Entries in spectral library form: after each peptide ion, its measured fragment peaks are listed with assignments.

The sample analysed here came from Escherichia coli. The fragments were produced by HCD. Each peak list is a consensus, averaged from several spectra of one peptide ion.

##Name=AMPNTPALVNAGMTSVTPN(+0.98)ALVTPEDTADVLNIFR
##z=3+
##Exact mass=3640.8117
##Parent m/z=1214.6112
#mass/charge;norm. int.;ion
263.141;39;
270.207;24;
283.141;25;
284.125;17;internal PN(+0.98)A
295.141;7;
322.188;11;y2
334.178;21;
342.131;5;internal PED
351.204;4;
352.189;52;
384.188;11;internal NTPA
397.209;15;internal PN(+0.98)AL
481.243;5;internal PNTPA
496.278;19;internal PN(+0.98)ALV
515.229;9;b5
549.316;13;y4
594.326;8;internal PNTPAL
662.400;12;y5
693.394;12;
695.354;18;y12^2
745.879;11;y13^2
761.471;20;y6
796.404;9;b8
876.493;10;y7
877.477;9;
878.465;11;
895.472;14;b9
947.529;8;y8
993.515;37;y18^2
1044.534;12;
1048.582;19;y9
1080.544;8;b11
1163.607;13;y10
1292.659;9;y11
1389.706;100;y12
1438.710;7;
1446.724;9;
1490.752;75;y13
1589.819;28;y14
1639.795;9;b17-17
1656.811;10;b17
1657.817;11;b17 13C
1702.904;15;y15
1986.035;31;y18
$$$$
P(correct): 0.99